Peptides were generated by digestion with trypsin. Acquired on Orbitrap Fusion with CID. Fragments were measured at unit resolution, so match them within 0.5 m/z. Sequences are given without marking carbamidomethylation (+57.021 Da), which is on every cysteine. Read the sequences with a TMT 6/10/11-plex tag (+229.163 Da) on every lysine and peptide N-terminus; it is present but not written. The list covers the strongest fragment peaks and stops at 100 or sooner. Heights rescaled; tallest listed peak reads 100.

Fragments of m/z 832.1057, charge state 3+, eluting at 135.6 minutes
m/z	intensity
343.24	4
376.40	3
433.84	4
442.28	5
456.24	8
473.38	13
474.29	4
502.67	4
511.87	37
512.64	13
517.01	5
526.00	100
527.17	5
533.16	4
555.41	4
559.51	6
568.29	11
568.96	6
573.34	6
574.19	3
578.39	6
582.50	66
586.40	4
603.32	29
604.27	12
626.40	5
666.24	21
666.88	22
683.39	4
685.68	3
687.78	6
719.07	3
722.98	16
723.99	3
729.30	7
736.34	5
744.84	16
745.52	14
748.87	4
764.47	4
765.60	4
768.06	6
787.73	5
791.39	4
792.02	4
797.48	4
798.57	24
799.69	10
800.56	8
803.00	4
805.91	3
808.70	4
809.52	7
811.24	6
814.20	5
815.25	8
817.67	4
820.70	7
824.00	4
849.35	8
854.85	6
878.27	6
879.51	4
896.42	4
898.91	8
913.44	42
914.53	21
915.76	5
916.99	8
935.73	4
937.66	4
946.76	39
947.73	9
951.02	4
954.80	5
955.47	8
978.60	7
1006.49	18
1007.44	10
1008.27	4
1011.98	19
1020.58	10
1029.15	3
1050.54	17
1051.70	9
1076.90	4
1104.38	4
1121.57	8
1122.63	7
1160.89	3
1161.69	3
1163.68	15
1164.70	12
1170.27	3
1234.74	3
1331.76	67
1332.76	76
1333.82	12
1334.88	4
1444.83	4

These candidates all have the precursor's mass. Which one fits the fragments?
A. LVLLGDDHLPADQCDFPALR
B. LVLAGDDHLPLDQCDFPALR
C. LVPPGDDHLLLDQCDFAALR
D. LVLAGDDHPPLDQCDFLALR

Answer: B

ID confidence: very high
Labelled peaks:
| m/z | ion |
|---|---|
| 343.24 | b1 |
| 442.28 | b2 |
| 456.24 | y4 |
| 526.00 | b8^2 |
| 555.41 | b3 |
| 582.50 | b9^2 |
| 603.32 | y5 |
| 604.27 | y5 isotope |
| 626.40 | b4 |
| 666.24 | y11^2 |
| 683.39 | b5 |
| 722.98 | y12^2 |
| 744.84 | b12^2 |
| 791.39 | y13^2 |
| 798.57 | b6 |
| 799.69 | b6 isotope |
| 849.35 | y14^2 |
| 913.44 | b7 |
| 914.53 | b7 isotope |
| 946.76 | b15^2 |
| 1006.49 | y8 |
| 1007.44 | y8 isotope |
| 1050.54 | b8 |
| 1051.70 | b8 isotope |
| 1121.57 | y9 |
| 1163.68 | b9 |
| 1164.70 | b9 isotope |
| 1234.74 | y10 |
| 1331.76 | y11 |
| 1444.83 | y12 |